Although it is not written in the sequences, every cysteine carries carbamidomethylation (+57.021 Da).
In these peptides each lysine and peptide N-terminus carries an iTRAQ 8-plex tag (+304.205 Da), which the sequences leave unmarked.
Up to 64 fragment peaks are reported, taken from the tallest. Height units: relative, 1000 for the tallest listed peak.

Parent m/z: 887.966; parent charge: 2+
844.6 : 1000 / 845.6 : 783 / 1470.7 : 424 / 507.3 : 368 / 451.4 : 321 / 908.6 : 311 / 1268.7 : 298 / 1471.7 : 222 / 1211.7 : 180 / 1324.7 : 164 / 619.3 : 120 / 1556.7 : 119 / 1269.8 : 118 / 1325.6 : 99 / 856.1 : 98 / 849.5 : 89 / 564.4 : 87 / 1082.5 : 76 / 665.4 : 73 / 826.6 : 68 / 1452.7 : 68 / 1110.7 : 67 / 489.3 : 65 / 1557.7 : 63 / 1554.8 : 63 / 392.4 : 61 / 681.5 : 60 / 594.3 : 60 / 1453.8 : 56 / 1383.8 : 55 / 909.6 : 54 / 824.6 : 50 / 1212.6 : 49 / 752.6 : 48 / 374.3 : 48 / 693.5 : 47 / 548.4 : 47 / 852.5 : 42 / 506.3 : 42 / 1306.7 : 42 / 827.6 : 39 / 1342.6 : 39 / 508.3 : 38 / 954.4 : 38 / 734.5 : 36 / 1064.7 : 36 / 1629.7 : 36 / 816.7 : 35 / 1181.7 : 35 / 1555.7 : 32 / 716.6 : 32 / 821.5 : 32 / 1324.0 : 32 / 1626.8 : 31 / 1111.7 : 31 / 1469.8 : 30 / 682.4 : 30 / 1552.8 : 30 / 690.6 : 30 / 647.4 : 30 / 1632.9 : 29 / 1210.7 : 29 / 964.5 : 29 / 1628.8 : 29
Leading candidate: SDSASDSQEIK, probability 99%
PTMs: only the fixed ones; Calculated monoisotopic mass: 1773.9206 Da; Share of listed intensity explained: 42%; Backbone bonds with an ion: 9 of 10; Observed mass: 1773.917 Da
Peak annotations: 392.4 b(1) | 451.4 y(1) | 489.3 b(2)-H2O | 507.3 b(2) | 508.3 b(2) isotope | 564.4 y(2) | 594.3 b(3) | 647.4 b(4)-H2O | 665.4 b(4) | 693.5 y(3) | 734.5 b(5)-H2O | 821.5 y(4) | 849.5 b(6)-H2O | 908.6 y(5) | 909.6 y(5) isotope | 954.4 b(7) | 1082.5 b(8) | 1110.7 y(7) | 1111.7 y(7) isotope | 1181.7 y(8) | 1211.7 b(9) | 1212.6 b(9) isotope | 1268.7 y(9) | 1269.8 y(9) isotope | 1306.7 b(10)-H2O | 1324.7 b(10) | 1325.6 b(10) isotope | 1383.8 y(10)

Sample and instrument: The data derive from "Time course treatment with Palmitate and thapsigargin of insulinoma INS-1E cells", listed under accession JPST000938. Sample organism: Rattus rattus. The sample: material: INS-1E insulinoma cells; strain: INS-1E. Digestion was done with trypsin. For these measurements the instrument was LTQ Orbitrap Velos and fragmentation was done by CID. Low-resolution MS/MS; allow 0.5 m/z on fragment masses.